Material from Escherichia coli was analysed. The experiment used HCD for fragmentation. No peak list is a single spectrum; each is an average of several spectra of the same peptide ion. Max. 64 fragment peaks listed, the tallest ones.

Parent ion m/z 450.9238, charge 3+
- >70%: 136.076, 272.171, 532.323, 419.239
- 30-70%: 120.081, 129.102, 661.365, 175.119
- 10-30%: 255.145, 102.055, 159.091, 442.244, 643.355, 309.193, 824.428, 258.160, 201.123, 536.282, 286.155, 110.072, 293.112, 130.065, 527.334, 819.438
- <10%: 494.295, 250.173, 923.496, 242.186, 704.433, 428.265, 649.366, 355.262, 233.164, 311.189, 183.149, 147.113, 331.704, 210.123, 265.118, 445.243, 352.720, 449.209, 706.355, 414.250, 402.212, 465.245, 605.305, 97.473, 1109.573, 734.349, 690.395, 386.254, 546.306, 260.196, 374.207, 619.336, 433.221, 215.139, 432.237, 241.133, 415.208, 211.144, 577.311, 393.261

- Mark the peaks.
  y1 175.119, y2 272.171, y3 419.239, y3 2+ 210.123, y4 532.323, y5 661.365, y6 824.428, y7 923.496, y8 1109.573, y9 2+ 619.336, b2 242.186, b3 428.265, b4 527.334, b5 690.395, b6 819.438, y2-NH3 255.145, y3-NH3 402.212, y5-H2O 643.355, parent-NH3 3+ 445.243, internal WV-CO 258.160, internal YE-CO 265.118, internal WV 286.155, internal YE 293.112, internal KWV 414.250, internal KWVY 577.311, imm(E) 102.055, imm(F) 120.081, imm(Y) 136.076, imm(W) 159.091

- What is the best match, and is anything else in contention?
  IKWVYELFPR
Estimated probability: 0.99
Runners-up: none found